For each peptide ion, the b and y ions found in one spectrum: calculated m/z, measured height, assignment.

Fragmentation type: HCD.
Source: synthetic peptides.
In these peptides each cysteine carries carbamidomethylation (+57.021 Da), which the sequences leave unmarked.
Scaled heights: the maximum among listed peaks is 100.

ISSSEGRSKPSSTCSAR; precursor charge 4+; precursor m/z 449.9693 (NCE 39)
755.357: 100 y14²⁺
768.331: 91 y7
865.383: 76 y8
681.298: 73 y6
493.219: 48 y4
647.320: 48 y12²⁺
594.266: 44 y5
711.841: 39 y13²⁺
175.119: 36 y1
798.873: 30 y15²⁺
433.195: 25 y8²⁺
333.188: 22 y3
532.918: 15 y15³⁺
201.123: 11 b2
561.929: 9 y16³⁺
246.156: 8 y2
503.907: 6 y14³⁺
1080.510: 6 y10
431.882: 4 y12³⁺
993.478: 4 y9
247.113: 2 y4²⁺
297.637: 2 y5²⁺
497.243: 2 y9²⁺
618.809: 2 y11²⁺
474.897: 1 y13³⁺

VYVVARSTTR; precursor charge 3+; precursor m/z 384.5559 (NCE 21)
445.264: 100 y8²⁺
526.796: 56 y9²⁺
395.730: 15 y7²⁺
263.139: 8 b2
346.196: 3 y6²⁺

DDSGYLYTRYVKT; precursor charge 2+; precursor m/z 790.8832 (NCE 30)
930.504: 100 y7
248.160: 91 y2
1333.606: 81 b11
1043.588: 78 y8
538.178: 51 b5
767.441: 50 y6
231.061: 48 b2
375.115: 47 b4
675.856: 43 y11²⁺
1234.537: 30 b10
651.262: 19 b6
318.093: 18 b3
1263.673: 18 y10
536.241: 17 b9²⁺
1071.474: 17 b9
1206.652: 17 y9
733.370: 15 y12²⁺
632.340: 14 y10²⁺
666.393: 14 y5
1350.705: 9 y11
603.830: 8 y9²⁺
347.229: 7 y3
120.066: 5 y1
510.292: 5 y4
731.354: 5 b12²⁺
814.325: 4 b7
617.772: 3 b10²⁺
465.756: 2 y7²⁺
915.373: 2 b8
1461.701: 2 b12

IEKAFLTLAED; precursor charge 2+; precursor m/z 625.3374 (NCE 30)
803.466: 100 b7
263.087: 54 y2
916.550: 50 b8
987.587: 48 b9
334.124: 40 y3
702.419: 40 b6
1007.541: 40 y9
134.045: 29 y1
589.334: 25 b5
442.266: 23 b4
458.779: 21 b8²⁺
447.209: 12 y4
548.256: 12 y5
494.297: 10 b9²⁺
1136.583: 10 y10

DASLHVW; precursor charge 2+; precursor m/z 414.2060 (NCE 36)
187.071: 100 b2
441.224: 91 y3
205.097: 81 y1
304.166: 44 y2
641.341: 29 y5
321.174: 25 y5²⁺
554.309: 19 y4
274.103: 12 b3
524.246: 9 b5
623.315: 3 b6